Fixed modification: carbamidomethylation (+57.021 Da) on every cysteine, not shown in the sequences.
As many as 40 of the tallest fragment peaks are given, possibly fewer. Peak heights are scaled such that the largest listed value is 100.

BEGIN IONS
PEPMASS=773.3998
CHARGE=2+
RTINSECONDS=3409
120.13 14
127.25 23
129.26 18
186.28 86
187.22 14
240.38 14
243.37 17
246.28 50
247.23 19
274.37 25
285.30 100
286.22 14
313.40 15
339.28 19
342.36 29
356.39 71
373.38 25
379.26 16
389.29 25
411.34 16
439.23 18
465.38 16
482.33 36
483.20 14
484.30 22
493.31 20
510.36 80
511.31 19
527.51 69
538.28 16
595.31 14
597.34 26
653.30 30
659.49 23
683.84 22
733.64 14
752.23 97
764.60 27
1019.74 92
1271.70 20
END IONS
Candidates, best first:
  ANVAK(carb)PGLVDDFEK [0.90]
Mods: carbamylation on K5
Error: +1.0 ppm
Bonds covered: 7 of 13
Source protein: ATP synthase peripheral stalk subunit d, mitochondrial (Atp5pd, Q9DCX2)
Taxon: Mus musculus
Order not shown by the fragments: A1-N2, P6-L8, D11-K14
Marked peaks: 538.28 is y4, 653.30 is y5, 752.23 is y6, 1019.74 is y9, 186.28 is b2, 285.30 is b3, 356.39 is b4, 527.51 is b5, 129.26 is y1-H2O, 339.28 is b4-NH3, 510.36 is y9 2+ or b5-NH3, 764.60 is precursor-H2O 2+, 120.13 is immonium F

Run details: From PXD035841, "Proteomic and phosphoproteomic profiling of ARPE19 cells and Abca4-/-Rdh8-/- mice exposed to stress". Species in the dataset: Homo sapiens and Mus musculus. Recorded for this sample: genotype: Abca4-/-Rdh8-/- double knockout; material: retina. Proteins were proteolysed with trypsin. Data were collected with HCD fragmentation on Orbitrap Fusion Lumos. MS2 resolution: low (0.5 m/z tolerance).